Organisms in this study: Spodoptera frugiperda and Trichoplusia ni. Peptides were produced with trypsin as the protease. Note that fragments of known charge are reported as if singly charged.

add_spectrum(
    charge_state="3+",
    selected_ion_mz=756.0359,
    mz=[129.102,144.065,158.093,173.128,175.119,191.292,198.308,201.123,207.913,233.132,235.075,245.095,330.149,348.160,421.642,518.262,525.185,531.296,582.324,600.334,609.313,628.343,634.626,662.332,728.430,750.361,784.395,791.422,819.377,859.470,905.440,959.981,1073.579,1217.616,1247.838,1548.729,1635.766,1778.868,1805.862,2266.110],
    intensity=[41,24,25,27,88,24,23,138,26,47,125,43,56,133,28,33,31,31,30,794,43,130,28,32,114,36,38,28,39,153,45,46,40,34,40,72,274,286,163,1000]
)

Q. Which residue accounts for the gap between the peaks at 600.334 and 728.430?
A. For a gap of 128.096, the match is lysine (K), with residue mass 128.095.

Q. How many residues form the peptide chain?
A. Residues: 22.

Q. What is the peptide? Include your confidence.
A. ISM(+15.99)LGISTDDGSDVMKPPTGTK
Confidence: 0.99
Competing matches: none

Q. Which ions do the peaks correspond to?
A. 600.334 is y6; 728.430 is y7 +K; 859.470 is y8 +M; 1073.579 is y10 +DV; 1217.616 is y12 +GS; 609.313 is y12++; 1548.729 is y15 +TDD; 1635.766 is y16 +S; 1805.862 is y18 +GI; 959.981 is y19++ +L; 201.123 is b2 +IS; 348.160 is b3 +M(+15.99); 518.262 is b5 +LG; 129.102 is y1-H2O; 582.324 is y6-H2O; 330.149 is b3-H2O; 173.128 is a2; 750.361 is precursor-NH3+++; 235.075 is int. SM(+15.99)

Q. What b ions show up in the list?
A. b2, b3 and b5.

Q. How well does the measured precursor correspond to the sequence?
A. Against the calculated m/z of 756.0362, the error is -0.4 ppm.

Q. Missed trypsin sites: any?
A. Count: 0.